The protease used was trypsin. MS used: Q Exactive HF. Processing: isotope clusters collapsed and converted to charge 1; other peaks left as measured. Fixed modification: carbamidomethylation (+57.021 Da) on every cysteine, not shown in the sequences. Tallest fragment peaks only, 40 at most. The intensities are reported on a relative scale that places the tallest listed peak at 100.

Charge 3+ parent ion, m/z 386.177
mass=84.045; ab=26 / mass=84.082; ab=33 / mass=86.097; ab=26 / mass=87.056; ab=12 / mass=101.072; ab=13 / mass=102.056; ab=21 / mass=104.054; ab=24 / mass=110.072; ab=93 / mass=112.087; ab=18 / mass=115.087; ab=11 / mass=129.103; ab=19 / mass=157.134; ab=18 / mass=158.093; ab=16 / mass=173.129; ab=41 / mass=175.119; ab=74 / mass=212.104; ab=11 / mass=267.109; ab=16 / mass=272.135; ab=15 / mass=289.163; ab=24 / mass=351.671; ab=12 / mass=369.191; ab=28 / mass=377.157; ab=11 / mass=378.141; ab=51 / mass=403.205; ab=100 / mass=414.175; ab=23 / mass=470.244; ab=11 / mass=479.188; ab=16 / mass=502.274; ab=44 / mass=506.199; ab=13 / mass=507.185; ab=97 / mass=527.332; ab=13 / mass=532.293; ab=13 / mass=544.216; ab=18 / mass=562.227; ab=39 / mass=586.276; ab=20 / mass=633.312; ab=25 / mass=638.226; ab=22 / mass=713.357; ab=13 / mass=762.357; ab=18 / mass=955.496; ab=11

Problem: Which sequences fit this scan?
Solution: QEHEMVNNR - 0.99

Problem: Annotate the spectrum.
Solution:
imm(E-H2O): 84.045
imm(N): 87.056
a1: 101.072
imm(E): 102.056
imm(M): 104.054
imm(H): 110.072
imm(R-NH3): 112.087
y1-NH3: 158.093
y1: 175.119
int(EH): 267.109
y2-NH3: 272.135
y2: 289.163
b3-H2O: 377.157
b3-NH3: 378.141
y3: 403.205
y4: 502.274
b4-H2O: 506.199
b4-NH3: 507.185
y5: 633.312
b5-NH3: 638.226
y6: 762.357

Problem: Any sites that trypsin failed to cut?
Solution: None.

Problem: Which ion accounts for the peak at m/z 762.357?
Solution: The peak at m/z 762.357 comes from y6, that is, the last 6 residues (EMVNNR), charge 1+.

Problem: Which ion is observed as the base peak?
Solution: m/z 403.205 is due to y3, that is, the last 3 residues (NNR), charge 1+.

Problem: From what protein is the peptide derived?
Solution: Major membrane protein I (mmpI3, A0ABY3YTV6), residues 301 to 309 (not unique: other genes encoding it, 1).